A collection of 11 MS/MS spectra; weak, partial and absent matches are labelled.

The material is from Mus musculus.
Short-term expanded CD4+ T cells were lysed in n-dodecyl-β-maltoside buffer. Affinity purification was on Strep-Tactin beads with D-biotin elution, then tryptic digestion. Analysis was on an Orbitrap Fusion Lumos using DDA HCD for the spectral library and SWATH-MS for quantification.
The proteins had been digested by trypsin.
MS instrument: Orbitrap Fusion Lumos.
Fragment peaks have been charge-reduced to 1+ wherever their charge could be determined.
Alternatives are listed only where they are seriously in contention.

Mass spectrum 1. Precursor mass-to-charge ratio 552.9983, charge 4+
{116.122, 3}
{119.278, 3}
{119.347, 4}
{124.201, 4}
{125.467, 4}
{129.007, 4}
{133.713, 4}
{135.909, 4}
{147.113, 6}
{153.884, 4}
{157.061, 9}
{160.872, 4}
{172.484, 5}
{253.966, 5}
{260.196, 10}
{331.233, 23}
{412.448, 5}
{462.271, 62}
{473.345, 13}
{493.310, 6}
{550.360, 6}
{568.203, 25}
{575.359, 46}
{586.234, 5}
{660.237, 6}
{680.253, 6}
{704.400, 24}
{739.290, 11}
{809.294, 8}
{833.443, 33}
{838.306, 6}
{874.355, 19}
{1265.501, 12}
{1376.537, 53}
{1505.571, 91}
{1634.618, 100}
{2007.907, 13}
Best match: SDLEMQYETLQEELMALK plus a calcium ion in place of two protons (+37.947 Da), site not determined (weak)
Labelled peaks: 147.113 is y1, 260.196 is y2, 331.233 is y3, 462.271 is y4, 575.359 is y5, 704.400 is y6, 833.443 is y7, 1376.537 is b11, 1505.571 is b12, 1634.618 is b13

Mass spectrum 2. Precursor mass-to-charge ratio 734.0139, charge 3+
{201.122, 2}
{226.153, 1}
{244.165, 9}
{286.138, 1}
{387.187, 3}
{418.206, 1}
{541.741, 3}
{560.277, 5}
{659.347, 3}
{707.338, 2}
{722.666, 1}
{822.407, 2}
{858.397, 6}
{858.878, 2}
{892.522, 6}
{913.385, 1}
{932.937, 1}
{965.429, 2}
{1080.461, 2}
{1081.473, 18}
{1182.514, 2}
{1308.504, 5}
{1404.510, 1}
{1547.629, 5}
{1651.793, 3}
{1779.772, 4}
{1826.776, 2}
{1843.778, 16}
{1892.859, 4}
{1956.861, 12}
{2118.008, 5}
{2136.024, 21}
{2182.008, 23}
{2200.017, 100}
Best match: EVQQPSM[+15.9949]PVEEPAAPAQLPK and a calcium ion in place of two protons (+37.947 Da), position not fixed by the fragments (weak)
Labelled peaks: 244.165 is y2, 892.522 is y9, 858.397 is y16 2+, 1308.504 is b11, 1547.629 is b14, 1843.778 is b17, 1956.861 is b18, 226.153 is y2-H2O, 1651.793 is y16-CH4SO, 1779.772 is b17-CH4SO, 1892.859 is b18-CH4SO, 201.122 is a2, 2200.017 is precursor

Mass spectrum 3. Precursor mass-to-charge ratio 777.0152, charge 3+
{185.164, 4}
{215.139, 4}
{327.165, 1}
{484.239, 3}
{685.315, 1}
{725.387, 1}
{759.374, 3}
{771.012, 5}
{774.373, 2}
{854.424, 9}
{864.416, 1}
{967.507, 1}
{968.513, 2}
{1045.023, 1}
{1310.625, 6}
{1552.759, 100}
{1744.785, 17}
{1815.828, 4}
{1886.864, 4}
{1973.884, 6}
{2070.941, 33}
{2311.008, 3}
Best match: EEPSAAPVPSVAYEELDFQGR and a calcium ion in place of two protons (+37.947 Da), position not fixed by the fragments (weak)
Labelled peaks: 864.416 is y7, 1744.785 is y15, 1815.828 is y16, 1886.864 is y17, 1973.884 is y18, 2070.941 is y19, 771.012 is precursor-H2O 3+, 327.165 is internal PSAA

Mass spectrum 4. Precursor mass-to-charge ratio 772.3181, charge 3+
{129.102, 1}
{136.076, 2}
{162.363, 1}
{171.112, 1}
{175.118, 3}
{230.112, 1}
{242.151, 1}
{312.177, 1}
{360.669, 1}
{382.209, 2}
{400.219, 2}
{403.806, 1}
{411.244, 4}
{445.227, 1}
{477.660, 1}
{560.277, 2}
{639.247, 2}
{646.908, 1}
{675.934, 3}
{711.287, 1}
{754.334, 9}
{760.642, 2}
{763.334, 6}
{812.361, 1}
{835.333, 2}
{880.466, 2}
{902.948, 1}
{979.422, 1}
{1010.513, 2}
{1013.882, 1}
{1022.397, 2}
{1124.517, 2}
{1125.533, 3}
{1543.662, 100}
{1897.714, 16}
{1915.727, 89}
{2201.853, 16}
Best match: LGTQPDSASSTYQENYEQMK, carrying a calcium ion in place of two protons (+37.947 Da) at an undetermined site (weak)
Labelled peaks: 812.361 is y6, 1915.727 is y16, 1022.397 is y17 2+, 2201.853 is y19, 171.112 is b2, 400.219 is b4, 129.102 is y1-H2O, 1897.714 is y16-H2O, 1013.882 is y17-NH3 2+, 382.209 is b4-H2O, 230.112 is internal TQ, 136.076 is imm Y

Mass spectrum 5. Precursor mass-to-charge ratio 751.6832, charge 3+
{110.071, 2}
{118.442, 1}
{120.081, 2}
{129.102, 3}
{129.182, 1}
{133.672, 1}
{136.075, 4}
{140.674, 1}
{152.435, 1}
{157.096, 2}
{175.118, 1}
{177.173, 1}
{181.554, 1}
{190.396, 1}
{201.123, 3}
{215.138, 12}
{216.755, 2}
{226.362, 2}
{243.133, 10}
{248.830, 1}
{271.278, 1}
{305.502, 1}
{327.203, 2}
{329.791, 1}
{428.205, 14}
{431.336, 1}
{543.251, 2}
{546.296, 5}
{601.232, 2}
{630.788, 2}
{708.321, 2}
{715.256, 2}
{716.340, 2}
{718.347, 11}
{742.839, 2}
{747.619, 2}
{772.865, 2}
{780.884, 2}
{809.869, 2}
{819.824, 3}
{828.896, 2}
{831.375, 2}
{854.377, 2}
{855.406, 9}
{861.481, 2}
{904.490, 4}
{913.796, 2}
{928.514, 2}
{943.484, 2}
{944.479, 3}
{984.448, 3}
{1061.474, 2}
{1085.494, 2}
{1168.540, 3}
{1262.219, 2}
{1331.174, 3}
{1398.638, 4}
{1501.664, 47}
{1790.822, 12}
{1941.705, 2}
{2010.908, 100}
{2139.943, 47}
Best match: IEGYDDQVLITEHGDLGNSR with a sodium ion in place of a proton (+21.982 Da) (unlocalised) (strong)
Labelled peaks: 175.118 is y1, 546.296 is y5, 718.347 is y7, 855.406 is y8, 428.205 is y8 2+, 984.448 is y9, 1085.494 is y10, 543.251 is y10 2+, 1790.822 is y16, 2010.908 is y18, 2139.943 is y19, 243.133 is b2, 715.256 is b6, 1168.540 is b10, 1398.638 is b12, 854.377 is b15 2+, 1061.474 is y19-H2O 2+, 215.138 is a2, 110.071 is imm H, 136.075 is imm Y

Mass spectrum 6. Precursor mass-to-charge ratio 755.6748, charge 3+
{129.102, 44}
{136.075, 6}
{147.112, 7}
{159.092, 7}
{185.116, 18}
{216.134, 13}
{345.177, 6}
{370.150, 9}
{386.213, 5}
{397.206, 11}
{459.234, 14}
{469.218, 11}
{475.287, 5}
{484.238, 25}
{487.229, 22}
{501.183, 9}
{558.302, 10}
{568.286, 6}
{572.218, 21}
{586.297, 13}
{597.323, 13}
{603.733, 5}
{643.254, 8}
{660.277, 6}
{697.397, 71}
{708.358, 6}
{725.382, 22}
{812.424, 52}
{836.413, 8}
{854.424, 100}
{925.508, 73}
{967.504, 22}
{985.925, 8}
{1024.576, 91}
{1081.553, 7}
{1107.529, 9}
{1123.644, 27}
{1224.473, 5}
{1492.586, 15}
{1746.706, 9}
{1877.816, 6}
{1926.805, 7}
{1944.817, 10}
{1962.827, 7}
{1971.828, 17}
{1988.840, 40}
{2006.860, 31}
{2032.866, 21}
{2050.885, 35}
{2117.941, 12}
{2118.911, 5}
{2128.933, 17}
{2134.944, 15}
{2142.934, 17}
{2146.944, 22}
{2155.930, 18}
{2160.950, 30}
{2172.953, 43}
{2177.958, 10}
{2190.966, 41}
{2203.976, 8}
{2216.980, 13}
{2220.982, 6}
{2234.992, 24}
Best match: SKELTTEIDNNIEQISSYK + an iron(III) ion in place of three protons (+52.911 Da) (site open) (strong)
Labelled peaks: 147.112 is y1, 397.206 is y3, 484.238 is y4, 597.323 is y5, 725.382 is y6, 854.424 is y7, 967.504 is y8, 1081.553 is y9, 2177.958 is y18, 216.134 is b2, 345.177 is b3, 2118.911 is b18, 129.102 is y1-H2O, 708.358 is y6-NH3, 836.413 is y7-H2O, 2032.866 is y17-NH3, 2160.950 is y18-NH3, 136.075 is imm Y

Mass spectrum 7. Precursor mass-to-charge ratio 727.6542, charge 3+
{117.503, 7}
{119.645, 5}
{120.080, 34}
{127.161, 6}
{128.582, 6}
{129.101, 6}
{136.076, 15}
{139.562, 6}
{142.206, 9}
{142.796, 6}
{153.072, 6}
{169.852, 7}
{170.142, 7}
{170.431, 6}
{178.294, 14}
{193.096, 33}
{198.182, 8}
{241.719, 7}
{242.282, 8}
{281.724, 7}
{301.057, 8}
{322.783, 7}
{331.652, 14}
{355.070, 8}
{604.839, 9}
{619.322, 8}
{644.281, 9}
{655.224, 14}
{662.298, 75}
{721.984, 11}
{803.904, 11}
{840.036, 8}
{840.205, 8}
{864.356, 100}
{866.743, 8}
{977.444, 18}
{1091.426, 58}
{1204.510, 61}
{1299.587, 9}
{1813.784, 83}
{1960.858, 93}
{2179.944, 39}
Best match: GYFNEELSEILSDPSDDTK and a sodium ion in place of a proton (+21.982 Da), position not fixed by the fragments (weak)
Labelled peaks: 662.298 is y6, 331.652 is y6 2+, 864.356 is y8, 977.444 is y9, 1813.784 is y16, 1960.858 is y17, 1091.426 is b9, 1204.510 is b10, 129.101 is y1-H2O, 644.281 is y6-H2O, 1299.587 is b11-H2O, 193.096 is a2, 721.984 is precursor-NH3 3+, 120.080 is imm F, 136.076 is imm Y

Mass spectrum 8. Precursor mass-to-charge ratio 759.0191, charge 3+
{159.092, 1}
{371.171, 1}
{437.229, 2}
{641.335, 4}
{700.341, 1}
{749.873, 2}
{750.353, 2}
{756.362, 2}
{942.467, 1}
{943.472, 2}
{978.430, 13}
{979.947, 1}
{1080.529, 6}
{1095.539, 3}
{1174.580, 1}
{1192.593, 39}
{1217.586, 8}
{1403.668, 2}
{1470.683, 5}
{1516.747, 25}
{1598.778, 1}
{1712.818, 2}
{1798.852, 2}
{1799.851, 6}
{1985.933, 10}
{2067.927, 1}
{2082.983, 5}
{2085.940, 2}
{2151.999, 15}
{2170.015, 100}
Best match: SPWSNKYDPPLEDGAM[+57.0215]PSAR (very weak); else SPWSNKYDPPLE[+57.0215]DGAMPSAR (very weak)
The peaks do not settle the modification site.
Labelled peaks for the leading candidate: 371.171 is b3, 700.341 is b6, 978.430 is b8, 1799.851 is y16-H2O, 2170.015 is y19-H2O, 159.092 is imm W

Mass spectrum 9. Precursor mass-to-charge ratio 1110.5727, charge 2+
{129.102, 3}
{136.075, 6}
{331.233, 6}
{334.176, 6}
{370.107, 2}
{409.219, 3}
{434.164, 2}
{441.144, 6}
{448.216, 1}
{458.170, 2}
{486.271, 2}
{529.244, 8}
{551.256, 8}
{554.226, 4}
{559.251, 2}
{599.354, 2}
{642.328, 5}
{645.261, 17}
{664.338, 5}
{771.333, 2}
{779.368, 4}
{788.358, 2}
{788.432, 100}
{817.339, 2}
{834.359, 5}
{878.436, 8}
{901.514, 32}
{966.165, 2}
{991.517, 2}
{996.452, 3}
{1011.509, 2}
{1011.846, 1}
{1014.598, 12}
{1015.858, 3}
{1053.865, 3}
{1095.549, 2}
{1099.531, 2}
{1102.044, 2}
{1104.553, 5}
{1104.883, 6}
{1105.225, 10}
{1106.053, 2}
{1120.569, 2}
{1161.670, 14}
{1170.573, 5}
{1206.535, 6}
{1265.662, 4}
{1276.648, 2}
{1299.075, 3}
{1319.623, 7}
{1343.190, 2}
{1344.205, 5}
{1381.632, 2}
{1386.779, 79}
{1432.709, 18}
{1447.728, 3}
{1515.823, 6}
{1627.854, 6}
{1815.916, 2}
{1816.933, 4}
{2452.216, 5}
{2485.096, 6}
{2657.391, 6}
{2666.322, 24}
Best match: LGYAGNT[+27.9949]EPQFIIPSC[+57.0215]IAIK (weak)
Labelled peaks: 331.233 is y3, 788.432 is y7, 901.514 is y8, 1014.598 is y9, 1161.670 is y10, 1386.779 is y12, 1515.823 is y13, 1815.916 is y16, 334.176 is b3, 834.359 is b8, 1206.535 is b11, 1319.623 is b12, 1432.709 is b13, 129.102 is y1-H2O, 559.251 is b6-NH3, 817.339 is b8-NH3, 486.271 is internal PQFI, 529.244 is internal PSC[+57.0215]IA, 599.354 is internal PQFII, 642.328 is internal PSC[+57.0215]IAI, 136.075 is imm Y

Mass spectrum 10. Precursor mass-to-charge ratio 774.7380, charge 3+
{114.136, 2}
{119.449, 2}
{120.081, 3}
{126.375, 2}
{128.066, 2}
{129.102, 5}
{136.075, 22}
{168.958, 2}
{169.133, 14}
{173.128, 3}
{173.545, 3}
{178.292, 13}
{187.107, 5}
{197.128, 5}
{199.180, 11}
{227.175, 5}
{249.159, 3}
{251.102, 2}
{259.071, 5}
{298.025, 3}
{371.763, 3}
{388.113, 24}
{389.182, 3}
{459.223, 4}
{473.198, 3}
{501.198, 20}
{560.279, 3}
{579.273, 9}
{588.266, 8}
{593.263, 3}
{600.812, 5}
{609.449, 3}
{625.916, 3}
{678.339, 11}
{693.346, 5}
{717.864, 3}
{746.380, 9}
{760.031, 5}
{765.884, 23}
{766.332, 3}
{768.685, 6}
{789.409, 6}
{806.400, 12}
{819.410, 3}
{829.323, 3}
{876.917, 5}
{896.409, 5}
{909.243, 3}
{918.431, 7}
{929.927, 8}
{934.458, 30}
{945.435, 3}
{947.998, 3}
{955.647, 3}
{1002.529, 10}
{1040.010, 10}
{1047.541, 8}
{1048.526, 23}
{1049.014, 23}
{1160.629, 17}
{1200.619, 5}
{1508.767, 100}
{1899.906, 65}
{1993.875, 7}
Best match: ILPVFDEPPNPTNVEES[+27.9949]LKR (very weak)
Labelled peaks: 789.409 is y6, 1002.529 is y8, 1200.619 is y10, 600.812 is y10 2+, 1508.767 is y13, 819.410 is y14 2+, 876.917 is y15 2+, 1899.906 is y16, 1048.526 is y18 2+, 227.175 is b2, 746.380 is y13-NH3 2+, 1040.010 is y18-NH3 2+, 199.180 is a2, 169.133 is internal PV-CO, 197.128 is internal PV, 459.223 is internal PVFD, 588.266 is internal PVFDE, 120.081 is imm F

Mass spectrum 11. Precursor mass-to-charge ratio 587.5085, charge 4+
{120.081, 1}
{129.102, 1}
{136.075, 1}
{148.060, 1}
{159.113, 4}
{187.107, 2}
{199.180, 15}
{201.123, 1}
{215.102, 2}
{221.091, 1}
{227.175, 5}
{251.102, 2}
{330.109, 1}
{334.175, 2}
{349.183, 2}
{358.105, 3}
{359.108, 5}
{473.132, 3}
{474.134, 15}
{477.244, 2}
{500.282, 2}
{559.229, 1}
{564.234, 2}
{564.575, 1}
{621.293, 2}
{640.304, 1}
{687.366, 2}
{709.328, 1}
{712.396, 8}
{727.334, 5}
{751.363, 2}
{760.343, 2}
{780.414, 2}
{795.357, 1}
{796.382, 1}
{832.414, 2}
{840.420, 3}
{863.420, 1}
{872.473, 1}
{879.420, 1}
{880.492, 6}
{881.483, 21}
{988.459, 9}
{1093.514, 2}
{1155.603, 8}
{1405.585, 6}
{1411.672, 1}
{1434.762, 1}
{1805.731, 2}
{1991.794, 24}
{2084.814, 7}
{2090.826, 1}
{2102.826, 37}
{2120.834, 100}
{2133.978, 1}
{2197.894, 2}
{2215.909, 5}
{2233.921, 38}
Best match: LLEGEDAHLSSSQFSSGSQSSR plus a calcium ion in place of two protons (+37.947 Da), site not determined (weak)
Labelled peaks: 349.183 is y3, 477.244 is y4, 621.293 is y6, 795.357 is y8, 1805.731 is y17, 1991.794 is y19, 2120.834 is y20, 2233.921 is y21, 227.175 is b2, 1405.585 is b13, 2102.826 is y20-H2O, 2215.909 is y21-H2O, 199.180 is a2, 201.123 is internal LS, 120.081 is imm F